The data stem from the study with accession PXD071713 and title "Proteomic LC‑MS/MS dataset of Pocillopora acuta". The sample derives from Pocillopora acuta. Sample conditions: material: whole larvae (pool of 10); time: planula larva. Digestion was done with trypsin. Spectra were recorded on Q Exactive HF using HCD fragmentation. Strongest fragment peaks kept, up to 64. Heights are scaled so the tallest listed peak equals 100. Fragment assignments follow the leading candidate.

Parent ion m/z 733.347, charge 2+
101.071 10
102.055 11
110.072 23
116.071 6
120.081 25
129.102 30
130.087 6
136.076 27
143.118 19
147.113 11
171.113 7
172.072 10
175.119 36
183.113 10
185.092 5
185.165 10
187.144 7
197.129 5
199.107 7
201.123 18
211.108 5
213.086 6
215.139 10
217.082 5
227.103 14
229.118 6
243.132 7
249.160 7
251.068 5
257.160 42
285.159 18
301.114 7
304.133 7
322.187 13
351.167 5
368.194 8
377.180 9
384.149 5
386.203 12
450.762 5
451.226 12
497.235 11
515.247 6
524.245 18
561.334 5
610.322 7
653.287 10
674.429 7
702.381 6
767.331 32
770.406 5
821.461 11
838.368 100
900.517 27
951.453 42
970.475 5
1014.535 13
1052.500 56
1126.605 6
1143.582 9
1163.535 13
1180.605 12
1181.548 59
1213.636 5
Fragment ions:
| m/z | ion |
|---|---|
| 838.368 | y7 |
| 1181.548 | y10 |
| 1052.500 | y9 |
| 257.160 | a4 |
| 951.453 | y8 |
| 175.119 | y1 |
| 767.331 | y6 |
| 120.081 | imm. F |
| 143.118 | internal GI-CO |
| 285.159 | b4 |
| 524.245 | y4 |
| 1163.535 | y10-H2O |
| 497.235 | b6-H2O |
| 102.055 | imm. E |
| 172.072 | b3 |
| 215.139 | internal TI |
| 653.287 | y5 |
| 377.180 | y3 |
| 243.132 | internal IE |
| 187.144 | internal TI-CO |
| 610.322 | b7-H2O |
| 171.113 | internal GI |
| 515.247 | b6 |
| 197.129 | internal TI-H2O |
Peptide: GGGIETIANEFSDR
How sure: confident, 99%
Mods: none
Elemental formula: C61H96N18O24
Theoretical neutral mass: 1464.6845 Da
Explained intensity: 59%
Neutral mass: 1464.679 Da
Residues the ladder does not order: S12-D13